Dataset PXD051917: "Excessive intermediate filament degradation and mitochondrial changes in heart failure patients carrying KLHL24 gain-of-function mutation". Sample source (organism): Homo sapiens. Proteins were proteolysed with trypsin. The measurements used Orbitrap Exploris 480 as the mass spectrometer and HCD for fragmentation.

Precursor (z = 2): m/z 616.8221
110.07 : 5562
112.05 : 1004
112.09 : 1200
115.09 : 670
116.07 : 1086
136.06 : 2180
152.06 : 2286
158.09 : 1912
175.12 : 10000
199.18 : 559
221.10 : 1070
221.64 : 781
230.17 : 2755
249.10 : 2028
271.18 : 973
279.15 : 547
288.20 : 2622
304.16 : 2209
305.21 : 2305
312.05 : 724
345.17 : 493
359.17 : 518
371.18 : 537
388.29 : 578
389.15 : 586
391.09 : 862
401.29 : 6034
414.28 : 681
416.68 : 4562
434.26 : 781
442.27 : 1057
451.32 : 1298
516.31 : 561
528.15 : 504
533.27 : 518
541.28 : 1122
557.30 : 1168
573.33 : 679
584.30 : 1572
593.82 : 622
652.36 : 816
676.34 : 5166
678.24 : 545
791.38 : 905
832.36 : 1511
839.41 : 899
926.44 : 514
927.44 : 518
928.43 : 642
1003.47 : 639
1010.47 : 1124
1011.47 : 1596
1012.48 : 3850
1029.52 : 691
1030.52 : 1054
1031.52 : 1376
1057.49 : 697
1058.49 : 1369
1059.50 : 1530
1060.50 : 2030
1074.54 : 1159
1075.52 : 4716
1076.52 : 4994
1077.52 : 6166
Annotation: 175.12 y1, 288.20 y2, 401.29 y3, 516.31 y4, 676.34 y5, 791.38 y6, 442.27 b1, 557.30 b2, 832.36 b4, 416.68 b4^2+, 158.09 y1-NH3, 271.18 y2-NH3, 414.28 a1, 389.15 internal-C(+57.02)DL, 391.09 internal-DC(+57.02)D, 110.07 immonium H, 112.09 immonium R-NH3, 305.21 cleaved tag
Top hit: (+304.21)-HDC(+57.02)DLLR
Probability correct: 99%
Molecular formula: C45[13C]7H86N14[15N]2O16S
Monoisotopic mass: 1231.6304 Da
Error: -0.6 ppm
Backbone bonds with an ion: 6 of 6
Neutral mass: 1231.630 Da
Stretches of unproven order: none